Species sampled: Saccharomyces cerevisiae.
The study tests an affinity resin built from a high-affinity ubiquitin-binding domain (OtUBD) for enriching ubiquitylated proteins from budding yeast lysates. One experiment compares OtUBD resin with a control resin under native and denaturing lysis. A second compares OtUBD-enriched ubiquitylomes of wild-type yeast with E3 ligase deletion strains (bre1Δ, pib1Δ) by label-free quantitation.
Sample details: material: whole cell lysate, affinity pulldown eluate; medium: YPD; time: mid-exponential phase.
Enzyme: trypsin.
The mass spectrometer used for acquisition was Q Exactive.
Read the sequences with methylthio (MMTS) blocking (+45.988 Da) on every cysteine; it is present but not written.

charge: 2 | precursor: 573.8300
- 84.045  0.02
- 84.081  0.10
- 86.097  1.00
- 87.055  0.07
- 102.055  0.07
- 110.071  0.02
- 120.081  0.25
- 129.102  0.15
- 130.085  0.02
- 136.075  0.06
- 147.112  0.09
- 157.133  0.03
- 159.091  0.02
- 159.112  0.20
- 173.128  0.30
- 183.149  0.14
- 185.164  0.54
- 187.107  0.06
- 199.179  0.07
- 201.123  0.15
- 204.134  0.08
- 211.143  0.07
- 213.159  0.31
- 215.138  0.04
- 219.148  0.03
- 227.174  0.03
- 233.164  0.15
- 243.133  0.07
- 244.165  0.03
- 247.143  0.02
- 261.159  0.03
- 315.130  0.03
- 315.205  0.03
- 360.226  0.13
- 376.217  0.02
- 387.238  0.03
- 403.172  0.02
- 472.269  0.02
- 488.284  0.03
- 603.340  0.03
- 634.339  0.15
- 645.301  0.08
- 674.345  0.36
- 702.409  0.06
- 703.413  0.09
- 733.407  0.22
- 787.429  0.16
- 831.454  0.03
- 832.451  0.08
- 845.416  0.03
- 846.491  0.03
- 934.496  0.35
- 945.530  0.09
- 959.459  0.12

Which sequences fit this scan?
IVFLGEQGVGK
Assignment confidence: confident, 99%
Next best: none found

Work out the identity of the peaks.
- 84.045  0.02 immonium E-H2O
- 84.081  0.10 immonium K-NH3
- 86.097  1.00 immonium L/I
- 87.055  0.07 n/a
- 102.055  0.07 immonium E
- 110.071  0.02 n/a
- 120.081  0.25 immonium F
- 129.102  0.15 y1-H2O
- 130.085  0.02 y1-NH3
- 136.075  0.06 n/a
- 147.112  0.09 y1
- 157.133  0.03 n/a
- 159.091  0.02 n/a
- 159.112  0.20 n/a
- 173.128  0.30 n/a
- 183.149  0.14 n/a
- 185.164  0.54 a2
- 187.107  0.06 y2-NH3
- 199.179  0.07 n/a
- 201.123  0.15 n/a
- 204.134  0.08 y2
- 211.143  0.07 n/a
- 213.159  0.31 b2
- 215.138  0.04 n/a
- 219.148  0.03 internal-VF-CO
- 227.174  0.03 n/a
- 233.164  0.15 internal-FL-CO
- 243.133  0.07 n/a
- 244.165  0.03 n/a
- 247.143  0.02 internal-VF
- 261.159  0.03 internal-FL
- 315.130  0.03 internal-GEQ
- 315.205  0.03 n/a
- 360.226  0.13 b3
- 376.217  0.02 n/a
- 387.238  0.03 n/a
- 403.172  0.02 n/a
- 472.269  0.02 n/a
- 488.284  0.03 y5
- 603.340  0.03 n/a
- 634.339  0.15 n/a
- 645.301  0.08 n/a
- 674.345  0.36 y7
- 702.409  0.06 n/a
- 703.413  0.09 n/a
- 733.407  0.22 n/a
- 787.429  0.16 b7
- 831.454  0.03 n/a
- 832.451  0.08 n/a
- 845.416  0.03 n/a
- 846.491  0.03 n/a
- 934.496  0.35 y9
- 945.530  0.09 n/a
- 959.459  0.12 n/a